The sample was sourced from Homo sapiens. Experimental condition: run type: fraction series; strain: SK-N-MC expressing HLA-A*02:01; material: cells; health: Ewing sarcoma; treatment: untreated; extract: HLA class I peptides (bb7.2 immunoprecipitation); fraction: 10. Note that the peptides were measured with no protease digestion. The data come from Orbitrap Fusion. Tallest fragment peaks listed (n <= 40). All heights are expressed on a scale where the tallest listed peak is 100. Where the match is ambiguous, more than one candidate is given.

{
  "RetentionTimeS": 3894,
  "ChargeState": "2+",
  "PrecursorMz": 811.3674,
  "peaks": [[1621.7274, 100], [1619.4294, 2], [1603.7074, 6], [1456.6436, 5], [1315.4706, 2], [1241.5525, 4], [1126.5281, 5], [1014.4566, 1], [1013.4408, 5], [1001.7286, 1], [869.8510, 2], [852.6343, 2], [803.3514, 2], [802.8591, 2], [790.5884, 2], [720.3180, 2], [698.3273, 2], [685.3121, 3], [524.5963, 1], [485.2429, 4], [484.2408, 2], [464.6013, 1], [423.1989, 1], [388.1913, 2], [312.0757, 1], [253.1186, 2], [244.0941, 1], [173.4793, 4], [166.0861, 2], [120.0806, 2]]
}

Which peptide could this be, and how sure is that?
GLDHFQNSNIDQSF (0.99)

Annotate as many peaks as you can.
[(1621.7274, "precursor"), (1456.6436, "b(13)"), (1013.4408, "b(9)"), (1126.5281, "b(10)"), (1241.5525, "b(11)"), (685.3121, "b(12)²⁺"), (698.3273, "b(6)"), (253.1186, "y(2)"), (802.8591, "precursor-NH3²⁺"), (720.3180, "b(13)-NH3²⁺"), (120.0806, "immonium F"), (166.0861, "y(1)"), (423.1989, "b(4)")]

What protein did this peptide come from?
ADP-ribosylation factor GTPase-activating protein 1 (ARFGAP1, Q8N6T3), residues 315 to 328.